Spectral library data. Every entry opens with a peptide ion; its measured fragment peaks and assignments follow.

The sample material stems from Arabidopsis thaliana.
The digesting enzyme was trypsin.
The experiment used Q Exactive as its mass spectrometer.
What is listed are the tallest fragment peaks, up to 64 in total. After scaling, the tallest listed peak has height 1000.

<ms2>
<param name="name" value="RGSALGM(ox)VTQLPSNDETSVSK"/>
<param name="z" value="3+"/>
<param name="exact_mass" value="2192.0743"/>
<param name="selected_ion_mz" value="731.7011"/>
<mz>345.1770 404.2269 436.2312 445.2332 485.3089 500.2599 507.2590 515.7790 521.2858 522.7339 532.2493 542.3105 565.8010 578.2858 581.7742 589.2997 631.3333 638.2723 650.3348 663.0618 679.3354 689.3426 699.3835 701.3879 722.8758 760.4113 765.3757 774.3925 781.4139 788.4139 802.3756 808.3900 812.3457 871.4456 879.4185 889.4601 897.4160 907.9455 933.5117 953.5217 966.4438 1017.5188 1030.5449 1038.6068 1045.4756 1063.4944 1066.6355 1076.4724 1090.5295 1102.6156 1130.6051 1176.5770 1201.6320</mz>
<intensity>93 45 146 105 49 43 49 44 21 31 188 79 48 33 41 18 38 17 33 20 44 221 46 20 42 48 39 18 21 129 33 29 40 68 89 62 20 38 30 54 133 320 70 68 52 1000 39 64 51 82 170 119 103</intensity>
<annotation>"b7^2" "" "b9-H2O^2" "b9^2" "" "b10-H2O^2" "" "" "y5" "" "y10^2" "b6" "b11^2" "" "" "" "" "" "y6" "" "" "b7" "" "" "" "a8" "y7" "" "" "b8" "" "" "" "b9-H2O" "y8" "b9" "" "" "" "b10-CH4SO" "y9" "b10" "" "" "y10-H2O" "y10" "" "" "" "a11" "b11" "y11" ""</annotation>
</ms2>
Certainty: almost certain

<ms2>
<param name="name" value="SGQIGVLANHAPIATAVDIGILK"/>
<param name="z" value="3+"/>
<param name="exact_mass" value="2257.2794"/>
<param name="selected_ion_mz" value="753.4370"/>
<mz>386.1987 408.2140 430.2989 443.2361 479.2787 507.2665 514.2942 543.3899 564.3307 592.3245 606.3385 635.3696 646.3320 658.4183 663.3578 665.8621 668.3644 696.8654 705.4088 709.9297 717.4072 722.4121 741.4223 757.4879 766.9507 772.4277 776.4515 802.4653 820.4505 828.5202 838.4717 859.0069 873.5023 887.4812 905.4390 908.5450 912.4321 928.0458 929.5706 937.0543 944.5330 951.5587 977.5185 985.0865 993.5967 1000.6113 1005.5261 1031.5273 1035.5103 1041.4764 1048.5642 1088.5529 1113.6926 1116.6195 1182.5907 1192.7365 1210.7469 1241.6024 1281.7854 1330.7233 1418.8431 1443.8015 1500.8273 1613.9099</mz>
<intensity>58 29 59 31 26 90 25 109 33 75 42 46 34 87 192 24 34 23 24 37 25 31 26 98 36 23 76 48 25 93 32 132 48 26 32 67 25 86 159 511 36 24 24 41 227 186 31 25 37 59 86 26 46 26 33 51 1000 32 275 105 88 60 49 62</intensity>
<annotation>"" "" "y4" "" "" "" "" "y5" "" "" "" "" "" "y6" "" "" "" "" "" "y14^2" "" "" "" "y7" "y15^2" "" "" "y16^2" "" "y8" "" "y17^2" "" "" "" "y18^2" "" "y19-H2O^2" "y9" "y19^2" "" "" "b10" "y20-NH3^2" "y20^2" "y10" "" "b11-NH3" "" "" "b11" "" "y11" "" "" "y12-H2O" "y12" "" "y13" "" "y14" "" "" ""</annotation>
</ms2>
Certainty: almost certain

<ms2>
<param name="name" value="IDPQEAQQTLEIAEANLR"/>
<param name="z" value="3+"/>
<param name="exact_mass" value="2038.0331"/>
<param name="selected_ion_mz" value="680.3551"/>
<mz>355.1593 383.1828 392.1854 402.2572 426.1939 454.2425 473.2859 487.2708 497.2397 504.2410 541.2298 543.7899 554.2614 571.2888 583.2787 602.3295 605.2988 654.3156 669.2808 673.3658 682.3221 709.3986 747.3365 765.3576 768.4493 782.3690 786.4542 821.4289 874.4704 878.4362 882.4914 897.4818 909.4823 910.4027 915.4940 934.5034 993.4636 996.5494 1007.4896 1011.4784 1025.4952 1028.5819 1086.5767 1129.6274 1159.6089 1253.6062</mz>
<intensity>125 142 107 75 99 58 255 57 37 34 37 33 121 25 110 426 25 134 42 1000 94 52 29 173 91 175 629 50 46 50 34 145 147 49 892 41 141 114 63 125 104 289 66 196 134 111</intensity>
<annotation>"" "" "" "" "" "" "y4" "" "" "" "" "" "PQEAQ internal" "" "b5" "y5" "" "b6" "" "y6" "PQEAQQ internal" "" "" "" "y7-H2O" "b7" "y7" "" "" "" "" "y8-H2O" "" "" "y8" "" "b9-H2O" "" "" "b9" "" "y9" "" "y10" "" "b11"</annotation>
</ms2>
Certainty: almost certain